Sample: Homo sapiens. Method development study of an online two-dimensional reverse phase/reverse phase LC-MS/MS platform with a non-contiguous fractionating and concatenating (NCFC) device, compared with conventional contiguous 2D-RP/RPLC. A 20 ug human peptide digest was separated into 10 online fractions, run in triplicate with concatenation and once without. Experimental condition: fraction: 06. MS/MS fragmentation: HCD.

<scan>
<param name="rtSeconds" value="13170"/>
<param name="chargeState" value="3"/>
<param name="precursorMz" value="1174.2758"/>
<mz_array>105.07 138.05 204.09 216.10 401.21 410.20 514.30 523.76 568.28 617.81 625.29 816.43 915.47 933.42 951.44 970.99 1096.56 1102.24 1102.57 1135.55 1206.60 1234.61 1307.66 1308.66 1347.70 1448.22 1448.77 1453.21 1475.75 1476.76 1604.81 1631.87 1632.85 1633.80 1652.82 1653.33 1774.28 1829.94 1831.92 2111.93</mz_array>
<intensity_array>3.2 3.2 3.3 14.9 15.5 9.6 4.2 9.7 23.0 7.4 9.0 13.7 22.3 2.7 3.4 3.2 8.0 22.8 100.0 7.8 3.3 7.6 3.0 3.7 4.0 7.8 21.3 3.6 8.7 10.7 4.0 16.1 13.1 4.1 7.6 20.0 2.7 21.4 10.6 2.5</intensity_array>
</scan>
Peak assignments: y3 +PER 401.21, y4 +L 514.30, y11 1307.66, y14++ +PQV 816.43, y16 +PT 1829.94, y16++ 915.47, y30+++ 1102.24, b2 +SQ 216.10, b4 +PP 410.20, b6 +SQ 625.29, y17-NH3++ 970.99, y11 M+1 1308.66
Candidate sequences:
- SQPPSQPEDLSLAVLQPTPQVTQEQGHLLPER picked at isotope +1 | fairly high, 85%
PTMs: none | Share of listed intensity explained: 31% | Organism: Homo sapiens | Order not fixed by the main ion series: S1-Q2, S5-Q6, P7-Q16, P17-T18, P19-V21, T22-L28, P30-R32